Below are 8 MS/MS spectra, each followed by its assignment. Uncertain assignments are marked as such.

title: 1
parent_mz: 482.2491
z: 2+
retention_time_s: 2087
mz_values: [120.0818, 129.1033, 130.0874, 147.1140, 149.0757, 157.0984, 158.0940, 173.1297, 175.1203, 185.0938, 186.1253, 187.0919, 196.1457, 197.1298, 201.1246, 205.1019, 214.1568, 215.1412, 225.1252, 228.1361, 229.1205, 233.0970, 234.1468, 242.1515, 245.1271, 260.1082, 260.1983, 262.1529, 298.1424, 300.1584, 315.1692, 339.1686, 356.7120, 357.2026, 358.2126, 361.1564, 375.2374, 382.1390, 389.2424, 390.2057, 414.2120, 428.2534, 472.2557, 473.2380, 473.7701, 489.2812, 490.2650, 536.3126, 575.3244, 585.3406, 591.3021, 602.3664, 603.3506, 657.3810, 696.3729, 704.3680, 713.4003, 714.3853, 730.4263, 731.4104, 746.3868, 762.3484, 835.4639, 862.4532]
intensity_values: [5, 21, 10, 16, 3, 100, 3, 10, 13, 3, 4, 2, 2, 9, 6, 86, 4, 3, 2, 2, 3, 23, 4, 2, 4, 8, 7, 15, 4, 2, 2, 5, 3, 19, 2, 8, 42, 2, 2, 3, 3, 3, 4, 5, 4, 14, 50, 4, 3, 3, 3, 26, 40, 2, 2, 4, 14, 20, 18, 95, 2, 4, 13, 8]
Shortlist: {"TMQLN[+0.9840]LSR": "confident, 99%"}
Theoretical neutral mass: 962.4855 Da; Share of listed intensity explained: 60%
Explained peaks: {"158.0940": "y1-NH3", "173.1297": "internal-LS-CO", "175.1203": "y1", "201.1246": "internal-LS", "205.1019": "a2", "214.1568": "internal-QL-CO", "229.1205": "internal-LN[+0.9840]", "233.0970": "b2", "242.1515": "internal-QL", "245.1271": "y2-NH3", "260.1082": "internal-MQ", "262.1529": "y2", "357.2026": "y6-H2O++", "358.2126": "y3-NH3", "361.1564": "b3", "375.2374": "y3", "472.2557": "y4-H2O", "473.2380": "y4-NH3", "490.2650": "y4", "585.3406": "y5-H2O", "603.3506": "y5", "713.4003": "y6-H2O", "714.3853": "y6-NH3", "731.4104": "y6", "862.4532": "y7"}

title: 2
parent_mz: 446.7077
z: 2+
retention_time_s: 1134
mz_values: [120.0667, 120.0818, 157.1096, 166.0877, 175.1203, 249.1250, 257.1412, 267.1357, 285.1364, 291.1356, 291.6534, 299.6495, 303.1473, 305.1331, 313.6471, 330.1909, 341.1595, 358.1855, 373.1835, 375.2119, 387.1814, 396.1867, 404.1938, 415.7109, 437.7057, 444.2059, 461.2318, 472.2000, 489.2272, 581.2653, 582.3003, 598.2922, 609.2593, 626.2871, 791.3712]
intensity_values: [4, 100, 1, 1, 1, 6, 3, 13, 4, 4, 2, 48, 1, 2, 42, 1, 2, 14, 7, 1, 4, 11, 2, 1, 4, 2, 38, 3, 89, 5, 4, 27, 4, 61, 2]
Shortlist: {"RSNMHFT": "probable, 95%"}
Theoretical neutral mass: 891.4021 Da; Share of listed intensity explained: 83%
Explained peaks: {"120.0667": "y1", "120.0818": "imm. F", "249.1250": "y2-H2O", "257.1412": "internal-HF-CO", "267.1357": "y2", "285.1364": "internal-HF", "305.1331": "b5-NH3++", "313.6471": "b5++", "330.1909": "a3", "341.1595": "b3-NH3", "358.1855": "b3", "387.1814": "b6++", "404.1938": "y3", "437.7057": "parent-H2O++", "461.2318": "a4", "472.2000": "b4-NH3", "489.2272": "b4", "598.2922": "a5", "609.2593": "b5-NH3", "626.2871": "b5"}

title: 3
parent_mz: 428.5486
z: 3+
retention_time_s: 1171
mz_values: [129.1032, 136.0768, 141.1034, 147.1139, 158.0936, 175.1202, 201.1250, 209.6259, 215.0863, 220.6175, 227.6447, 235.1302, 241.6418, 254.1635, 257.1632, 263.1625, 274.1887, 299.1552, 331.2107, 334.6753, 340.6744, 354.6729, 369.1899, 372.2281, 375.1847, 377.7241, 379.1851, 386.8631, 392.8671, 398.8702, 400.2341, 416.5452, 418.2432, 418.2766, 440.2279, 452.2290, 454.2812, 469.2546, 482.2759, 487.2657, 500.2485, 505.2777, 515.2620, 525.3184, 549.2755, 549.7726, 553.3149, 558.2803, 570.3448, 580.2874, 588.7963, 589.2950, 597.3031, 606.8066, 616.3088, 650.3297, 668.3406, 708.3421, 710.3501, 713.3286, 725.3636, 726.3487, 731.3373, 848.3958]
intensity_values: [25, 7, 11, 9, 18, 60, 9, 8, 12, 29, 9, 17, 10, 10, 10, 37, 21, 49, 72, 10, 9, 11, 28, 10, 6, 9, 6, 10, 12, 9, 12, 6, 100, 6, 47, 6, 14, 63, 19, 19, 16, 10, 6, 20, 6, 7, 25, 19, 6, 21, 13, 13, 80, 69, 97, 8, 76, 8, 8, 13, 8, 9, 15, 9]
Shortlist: {"APRDLDES[-18.0106]SGVR": "possible, 60%", "APRDLDE[-18.0106]SSGVR": "unlikely, 30%"}
Same sequence; the site is what is uncertain.
Explained peaks for the leading candidate: {"141.1034": "a2", "158.0936": "y1-NH3", "175.1202": "y1", "209.6259": "y4++", "220.6175": "b4++", "235.1302": "y5-H2O++", "254.1635": "internal-PR", "257.1632": "y2-NH3", "274.1887": "y2", "331.2107": "y3", "334.6753": "b6++", "369.1899": "internal-PRD", "400.2341": "y4-H2O", "418.2432": "y4", "440.2279": "b4", "469.2546": "y5-H2O", "482.2759": "internal-PRDL", "487.2657": "y5", "500.2485": "internal-RDLD", "525.3184": "a5", "549.2755": "y10-H2O++", "549.7726": "y10-H2O++ isotope", "553.3149": "b5", "558.2803": "y10++", "597.3031": "internal-PRDLD", "606.8066": "y11++", "616.3088": "y6", "650.3297": "b6-H2O", "668.3406": "b6", "713.3286": "y7-H2O", "726.3487": "internal-PRDLDE", "731.3373": "y7", "848.3958": "b8-H2O"}

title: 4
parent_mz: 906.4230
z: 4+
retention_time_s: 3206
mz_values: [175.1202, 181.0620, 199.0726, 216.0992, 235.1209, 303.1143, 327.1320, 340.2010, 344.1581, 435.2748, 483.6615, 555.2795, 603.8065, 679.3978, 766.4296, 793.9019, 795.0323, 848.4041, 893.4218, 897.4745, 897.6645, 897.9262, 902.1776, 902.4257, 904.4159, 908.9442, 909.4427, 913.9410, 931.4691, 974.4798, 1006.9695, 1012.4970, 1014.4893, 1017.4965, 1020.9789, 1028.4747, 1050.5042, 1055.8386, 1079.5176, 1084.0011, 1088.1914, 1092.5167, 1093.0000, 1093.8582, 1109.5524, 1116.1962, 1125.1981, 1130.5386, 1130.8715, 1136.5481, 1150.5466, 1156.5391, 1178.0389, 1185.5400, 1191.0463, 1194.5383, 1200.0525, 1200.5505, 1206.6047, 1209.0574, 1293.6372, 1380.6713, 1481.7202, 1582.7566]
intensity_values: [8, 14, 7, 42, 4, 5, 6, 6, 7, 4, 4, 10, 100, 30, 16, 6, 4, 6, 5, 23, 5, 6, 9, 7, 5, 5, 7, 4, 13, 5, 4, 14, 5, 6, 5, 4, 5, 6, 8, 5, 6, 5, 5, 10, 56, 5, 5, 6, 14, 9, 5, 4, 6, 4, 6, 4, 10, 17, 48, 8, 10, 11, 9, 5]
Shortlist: no confident match

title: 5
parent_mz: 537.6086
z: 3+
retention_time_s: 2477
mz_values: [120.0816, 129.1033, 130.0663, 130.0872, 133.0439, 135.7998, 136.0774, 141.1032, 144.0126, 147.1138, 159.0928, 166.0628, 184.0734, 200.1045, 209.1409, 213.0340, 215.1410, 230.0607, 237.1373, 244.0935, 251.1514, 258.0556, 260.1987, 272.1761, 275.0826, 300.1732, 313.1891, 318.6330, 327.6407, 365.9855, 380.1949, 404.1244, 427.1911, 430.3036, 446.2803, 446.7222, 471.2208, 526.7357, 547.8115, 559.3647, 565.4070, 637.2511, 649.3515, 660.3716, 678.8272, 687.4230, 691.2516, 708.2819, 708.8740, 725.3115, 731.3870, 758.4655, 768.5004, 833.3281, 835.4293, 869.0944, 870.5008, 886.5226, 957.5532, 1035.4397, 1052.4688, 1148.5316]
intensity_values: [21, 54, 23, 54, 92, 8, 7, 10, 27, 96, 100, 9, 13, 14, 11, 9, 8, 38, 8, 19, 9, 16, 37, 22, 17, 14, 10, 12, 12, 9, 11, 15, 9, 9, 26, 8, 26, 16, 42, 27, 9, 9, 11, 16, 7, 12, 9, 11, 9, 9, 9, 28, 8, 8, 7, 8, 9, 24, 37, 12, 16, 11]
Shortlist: {"C[+57.0215]NEIHAQAQLWLK": "confident, 99%"}
Theoretical neutral mass: 1609.8035 Da; Share of listed intensity explained: 73%
Explained peaks: {"129.1033": "y1-H2O", "130.0872": "y1-NH3", "133.0439": "a1", "147.1138": "y1", "159.0928": "imm. W", "200.1045": "internal-AQ", "244.0935": "internal-NE", "251.1514": "internal-IH", "258.0556": "b2-NH3", "260.1987": "y2", "272.1761": "internal-LW-CO", "275.0826": "b2", "300.1732": "internal-LW", "313.1891": "internal-AQL", "318.6330": "b5-H2O++", "327.6407": "b5++", "380.1949": "internal-EIH", "404.1244": "b3", "427.1911": "b7++", "446.2803": "y3", "526.7357": "b9++", "547.8115": "y9++", "559.3647": "y4", "637.2511": "b5-NH3", "660.3716": "y11-NH3++", "687.4230": "y5", "708.2819": "b6-NH3", "725.3115": "b6", "758.4655": "y6", "886.5226": "y7", "957.5532": "y8", "1035.4397": "b9-NH3", "1052.4688": "b9", "1148.5316": "b10-NH3"}

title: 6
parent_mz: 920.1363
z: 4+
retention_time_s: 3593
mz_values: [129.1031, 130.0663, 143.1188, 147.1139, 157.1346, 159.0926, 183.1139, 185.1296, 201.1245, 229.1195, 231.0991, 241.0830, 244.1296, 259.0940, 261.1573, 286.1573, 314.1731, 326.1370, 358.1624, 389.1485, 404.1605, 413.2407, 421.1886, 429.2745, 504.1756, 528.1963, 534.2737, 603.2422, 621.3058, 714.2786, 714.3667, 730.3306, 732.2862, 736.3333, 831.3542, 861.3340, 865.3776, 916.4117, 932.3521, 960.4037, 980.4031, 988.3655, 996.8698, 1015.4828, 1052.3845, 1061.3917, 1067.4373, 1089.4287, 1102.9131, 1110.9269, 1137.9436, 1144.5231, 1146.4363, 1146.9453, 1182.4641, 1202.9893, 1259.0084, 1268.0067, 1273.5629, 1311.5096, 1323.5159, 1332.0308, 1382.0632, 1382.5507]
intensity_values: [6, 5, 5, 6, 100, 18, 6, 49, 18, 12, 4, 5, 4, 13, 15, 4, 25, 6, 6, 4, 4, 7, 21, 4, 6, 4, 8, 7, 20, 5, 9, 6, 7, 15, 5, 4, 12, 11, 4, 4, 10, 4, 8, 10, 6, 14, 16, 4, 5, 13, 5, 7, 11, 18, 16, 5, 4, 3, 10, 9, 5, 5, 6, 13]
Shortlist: {"AIEVDSDWVEELAVEEEDSQAEDSDEDSLC[+57.0215]NK with a sodium ion in place of a proton (+21.982 Da); the site is not settled": "probable, 90%"}
Explained peaks: {"129.1031": "y1-H2O", "147.1139": "y1", "157.1346": "a2", "159.0926": "imm. W", "183.1139": "internal-SL-H2O", "185.1296": "b2", "201.1245": "internal-SL", "229.1195": "internal-EV", "231.0991": "internal-EE-CO", "241.0830": "internal-EE-H2O", "244.1296": "y2-NH3", "259.0940": "internal-EE", "261.1573": "y2", "286.1573": "internal-WV", "314.1731": "b3", "358.1624": "internal-VEE", "389.1485": "internal-SDW", "404.1605": "y3-NH3", "413.2407": "b4", "421.1886": "y3", "504.1756": "internal-DSDW", "534.2737": "y4", "621.3058": "y5", "730.3306": "b7", "736.3333": "y6", "865.3776": "y7", "916.4117": "b8", "932.3521": "y16++", "980.4031": "y8", "988.3655": "y17-NH3++", "996.8698": "y17++", "1015.4828": "b9", "1052.3845": "y18-H2O++", "1061.3917": "y18++", "1067.4373": "y9", "1110.9269": "y19++", "1144.5231": "b10", "1146.4363": "y20++", "1146.9453": "y20++ isotope", "1182.4641": "y10", "1202.9893": "y21++", "1273.5629": "b11", "1311.5096": "y11", "1323.5159": "y23-NH3++", "1332.0308": "y23++", "1382.5507": "y12"}

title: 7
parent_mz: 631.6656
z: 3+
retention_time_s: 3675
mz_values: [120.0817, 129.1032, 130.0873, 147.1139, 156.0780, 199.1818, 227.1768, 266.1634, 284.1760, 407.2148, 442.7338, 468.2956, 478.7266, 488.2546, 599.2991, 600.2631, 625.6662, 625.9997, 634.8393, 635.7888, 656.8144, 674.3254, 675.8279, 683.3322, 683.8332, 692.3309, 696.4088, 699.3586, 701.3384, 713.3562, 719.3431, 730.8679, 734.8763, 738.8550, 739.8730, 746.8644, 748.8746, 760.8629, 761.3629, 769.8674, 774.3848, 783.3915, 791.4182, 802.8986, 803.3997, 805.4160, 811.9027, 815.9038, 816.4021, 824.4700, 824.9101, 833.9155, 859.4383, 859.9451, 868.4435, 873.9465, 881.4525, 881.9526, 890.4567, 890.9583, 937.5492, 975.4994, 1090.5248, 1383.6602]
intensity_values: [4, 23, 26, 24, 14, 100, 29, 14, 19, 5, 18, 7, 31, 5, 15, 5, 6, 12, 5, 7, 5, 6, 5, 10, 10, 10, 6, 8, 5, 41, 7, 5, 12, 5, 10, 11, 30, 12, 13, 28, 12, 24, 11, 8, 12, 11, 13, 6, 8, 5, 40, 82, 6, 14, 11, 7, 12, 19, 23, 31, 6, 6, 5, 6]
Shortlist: {"LLTSLFQDLQVEALHK plus a calcium ion in place of two protons (+37.947 Da), site not determined": "probable, 90%"}
Explained peaks: {"120.0817": "imm. F", "129.1032": "y1-H2O", "130.0873": "y1-NH3", "147.1139": "y1", "199.1818": "a2", "227.1768": "b2", "266.1634": "y2-H2O", "284.1760": "y2", "468.2956": "y4", "625.6662": "parent-H2O+++", "625.9997": "parent-NH3+++", "674.3254": "y11-H2O++", "683.3322": "y11++", "683.8332": "y11++ isotope", "696.4088": "y6", "730.8679": "y12-H2O++", "739.8730": "y12++", "774.3848": "y13-H2O++", "783.3915": "y13++", "824.4700": "y7", "824.9101": "y14-H2O++", "833.9155": "y14++", "873.9465": "b15++", "881.4525": "y15-H2O++", "881.9526": "y15-NH3++", "890.4567": "y15++", "890.9583": "y15++ isotope", "937.5492": "y8", "1090.5248": "y9"}

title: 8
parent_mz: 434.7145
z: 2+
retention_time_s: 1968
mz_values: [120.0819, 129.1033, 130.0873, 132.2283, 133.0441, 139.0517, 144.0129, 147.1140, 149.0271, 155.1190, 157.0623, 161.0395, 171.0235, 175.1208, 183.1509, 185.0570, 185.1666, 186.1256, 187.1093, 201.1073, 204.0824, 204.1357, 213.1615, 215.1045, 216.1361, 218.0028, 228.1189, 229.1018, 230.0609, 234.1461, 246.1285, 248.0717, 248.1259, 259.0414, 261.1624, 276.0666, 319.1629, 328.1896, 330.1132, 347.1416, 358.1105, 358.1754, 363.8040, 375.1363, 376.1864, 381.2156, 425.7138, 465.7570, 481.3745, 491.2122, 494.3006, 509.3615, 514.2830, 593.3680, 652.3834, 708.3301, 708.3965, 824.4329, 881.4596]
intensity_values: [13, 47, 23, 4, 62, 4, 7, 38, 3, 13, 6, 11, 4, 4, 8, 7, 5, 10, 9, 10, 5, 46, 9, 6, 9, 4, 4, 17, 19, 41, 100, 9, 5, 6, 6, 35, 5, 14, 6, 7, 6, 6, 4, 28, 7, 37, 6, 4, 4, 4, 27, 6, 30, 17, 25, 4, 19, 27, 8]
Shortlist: {"C[+57.0215]DVLFSK": "confident, 99%"}
Theoretical neutral mass: 867.4160 Da; Share of listed intensity explained: 51%
Explained peaks: {"120.0819": "imm. F", "129.1033": "y1-H2O", "130.0873": "y1-NH3", "133.0441": "a1", "147.1140": "y1", "185.1666": "internal-VL-CO", "187.1093": "internal-DV-CO", "213.1615": "internal-VL", "215.1045": "internal-DV", "216.1361": "y2-H2O", "234.1461": "y2", "248.0717": "a2", "261.1624": "internal-LF", "276.0666": "b2", "328.1896": "internal-DVL", "347.1416": "a3", "375.1363": "b3", "381.2156": "y3", "425.7138": "parent-H2O++", "494.3006": "y4", "593.3680": "y5", "708.3965": "y6"}

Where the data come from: Proteins were subjected to digestion with trypsin. Instrument used: Orbitrap Exploris 480. Fragmentation used: HCD.